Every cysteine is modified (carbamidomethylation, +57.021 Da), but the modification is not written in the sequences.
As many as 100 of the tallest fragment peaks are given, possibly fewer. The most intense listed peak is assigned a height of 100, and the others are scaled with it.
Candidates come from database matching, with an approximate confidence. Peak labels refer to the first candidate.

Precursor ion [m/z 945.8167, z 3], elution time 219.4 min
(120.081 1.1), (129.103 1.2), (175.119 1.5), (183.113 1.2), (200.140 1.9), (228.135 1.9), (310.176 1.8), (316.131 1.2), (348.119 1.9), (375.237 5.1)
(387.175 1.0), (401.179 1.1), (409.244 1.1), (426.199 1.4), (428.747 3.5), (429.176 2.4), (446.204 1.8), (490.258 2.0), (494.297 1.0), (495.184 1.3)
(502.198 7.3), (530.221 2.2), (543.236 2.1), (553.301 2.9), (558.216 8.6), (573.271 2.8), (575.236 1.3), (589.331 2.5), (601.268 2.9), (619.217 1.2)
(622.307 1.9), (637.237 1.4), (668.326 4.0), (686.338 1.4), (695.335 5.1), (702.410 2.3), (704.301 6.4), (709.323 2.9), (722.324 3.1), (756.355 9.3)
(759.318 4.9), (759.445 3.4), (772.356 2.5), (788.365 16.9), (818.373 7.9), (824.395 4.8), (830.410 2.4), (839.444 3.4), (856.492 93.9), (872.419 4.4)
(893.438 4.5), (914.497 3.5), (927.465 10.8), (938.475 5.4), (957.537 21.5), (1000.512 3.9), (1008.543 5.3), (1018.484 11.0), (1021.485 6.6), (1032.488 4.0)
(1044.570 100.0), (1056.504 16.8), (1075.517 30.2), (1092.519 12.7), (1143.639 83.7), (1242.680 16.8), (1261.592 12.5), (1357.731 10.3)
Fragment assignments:
m/z 175.119: y1 +R
m/z 375.237: y3 +SI
m/z 490.258: y4 +D
m/z 589.331: y5 +V
m/z 702.410: y6 +L
m/z 759.445: y7 +G
m/z 856.492: y8 +P
m/z 428.747: y8^2+
m/z 957.537: y9 +T
m/z 1044.570: y10 +S
m/z 1143.639: y11 +V
m/z 1357.731: y13 +DV
m/z 228.135: b2 +QV
m/z 446.204: b3 +W(diox)
m/z 575.236: b4 +E
m/z 722.324: b5 +F
m/z 1092.519: b8 +LKE
m/z 429.176: b3-17
m/z 558.216: b4-17
m/z 704.301: b5-18
m/z 818.373: b6-17
m/z 1075.517: b8-17
m/z 622.307: b10-17^2+
m/z 695.335: b11-18^2+
m/z 788.365: b13-18^2+
m/z 200.140: a2
m/z 316.131: int(PAM(ox))
m/z 348.119: int(W(diox)E)
m/z 502.198: int(PAM(ox)AD)
m/z 601.268: int(PAM(ox)ADV)
m/z 120.081: imm. F
Proposed peptides:
1. QVW(diox)EFLKEPAM(ox)ADVVSTPGLVDSIR [probable]
Chemical formula: C126H199N31O41S | Theoretical neutral mass: 2834.4160 Da | Mass error: +4.3 ppm | Intensity explained: 73% | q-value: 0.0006 | Protein match: Eukaryotic translation initiation factor 3 subunit K (BN1205_072805, A0A125YTI3) | Protein positions: 124-148 | Species: Toxoplasma gondii

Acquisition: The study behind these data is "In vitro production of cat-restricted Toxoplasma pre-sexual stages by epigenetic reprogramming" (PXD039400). The study covers Homo sapiens and Toxoplasma gondii RH. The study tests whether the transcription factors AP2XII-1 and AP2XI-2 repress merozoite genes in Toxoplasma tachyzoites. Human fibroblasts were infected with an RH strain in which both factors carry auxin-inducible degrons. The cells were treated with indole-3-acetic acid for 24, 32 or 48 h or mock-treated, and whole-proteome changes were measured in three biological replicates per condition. Sample details: strain: RH AP2XII-1 mAID / AP2XI-2 mAID; material: infected human foreskin fibroblast cells; genotype: AP2XII-1 and AP2XI-2 conditional double knockdown (auxin-inducible degron); treatment: indole-3-acetic acid (AP2 depletion); time: 48 h; medium: DMEM with 10% fetal bovine serum. The protein sample was treated with trypsin for digestion. Measured on Q Exactive HF.